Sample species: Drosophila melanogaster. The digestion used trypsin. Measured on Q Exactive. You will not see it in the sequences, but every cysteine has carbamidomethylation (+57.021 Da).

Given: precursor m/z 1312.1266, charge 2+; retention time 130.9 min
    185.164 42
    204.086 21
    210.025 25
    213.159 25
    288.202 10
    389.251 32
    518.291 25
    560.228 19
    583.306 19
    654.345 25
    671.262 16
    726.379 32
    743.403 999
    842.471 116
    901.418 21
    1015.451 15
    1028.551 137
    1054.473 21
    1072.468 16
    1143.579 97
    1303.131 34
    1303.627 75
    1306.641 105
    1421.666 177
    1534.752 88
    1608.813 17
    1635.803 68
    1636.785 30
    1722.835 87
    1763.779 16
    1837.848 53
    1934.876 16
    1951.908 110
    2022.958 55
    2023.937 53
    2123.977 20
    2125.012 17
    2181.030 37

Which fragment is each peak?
{"743.403": "y6", "1421.666": "y11", "1028.551": "y8", "842.471": "y7", "1951.908": "y16", "1306.641": "y10", "1143.579": "y9", "1534.752": "y12", "1722.835": "y14", "1303.627": "p-NH3^2+", "1635.803": "y13", "2022.958": "y17", "1837.848": "y15", "185.164": "a2", "1303.131": "p-H2O^2+", "389.251": "y3", "726.379": "y6-NH3", "213.159": "b2", "518.291": "y4", "654.345": "b7-H2O", "901.418": "b9", "2123.977": "y18", "583.306": "b6-H2O", "1934.876": "y16-NH3", "1763.779": "b16-H2O", "1072.468": "b11-NH3", "288.202": "y2"}

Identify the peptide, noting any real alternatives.
VIETGTANDSTIDYDWVPQETLR
Probability: 99%

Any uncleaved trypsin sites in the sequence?
Missed sites: 0.

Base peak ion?
m/z 743.403 is identified as y6, representing the last 6 residues (PQETLR), charge 1+.

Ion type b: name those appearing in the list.
b2 and b9.

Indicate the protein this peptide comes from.
Translocon-associated protein subunit alpha (l(1)G0320, Q9W335), residues 236 to 258.